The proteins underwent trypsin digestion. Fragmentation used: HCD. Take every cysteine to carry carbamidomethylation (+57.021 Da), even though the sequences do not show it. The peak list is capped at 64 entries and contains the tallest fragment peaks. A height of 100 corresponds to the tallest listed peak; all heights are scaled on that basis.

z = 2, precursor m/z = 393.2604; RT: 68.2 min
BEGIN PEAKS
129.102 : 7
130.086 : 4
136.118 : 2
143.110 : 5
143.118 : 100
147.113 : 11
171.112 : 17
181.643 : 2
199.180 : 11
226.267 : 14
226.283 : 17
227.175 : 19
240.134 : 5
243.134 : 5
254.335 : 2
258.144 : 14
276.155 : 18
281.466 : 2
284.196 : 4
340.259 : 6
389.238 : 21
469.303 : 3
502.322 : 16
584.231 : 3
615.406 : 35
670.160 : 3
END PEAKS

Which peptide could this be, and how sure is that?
{"GILLLEK": "very strong, 99%"}

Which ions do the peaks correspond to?
| m/z | ion |
|---|---|
| 147.11 | y1 |
| 276.16 | y2 |
| 389.24 | y3 |
| 502.32 | y4 |
| 615.41 | y5 |
| 171.11 | b2 |
| 284.20 | b3 |
| 129.10 | y1-H2O |
| 130.09 | y1-NH3 |
| 258.14 | y2-H2O |
| 143.12 | a2 |
| 199.18 | IL-CO internal |
| 227.18 | IL internal |
| 243.13 | LE internal |
| 340.26 | ILL internal |
| 469.30 | LLLE internal |

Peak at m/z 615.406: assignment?
mz=615.406; ion=y5; description=the last 5 residues (LLLEK), charge 1+

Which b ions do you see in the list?
b2 and b3.

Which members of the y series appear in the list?
y1, y2, y3, y4 and y5.

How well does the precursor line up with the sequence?
Expected m/z 393.2602; deviation +0.5 ppm.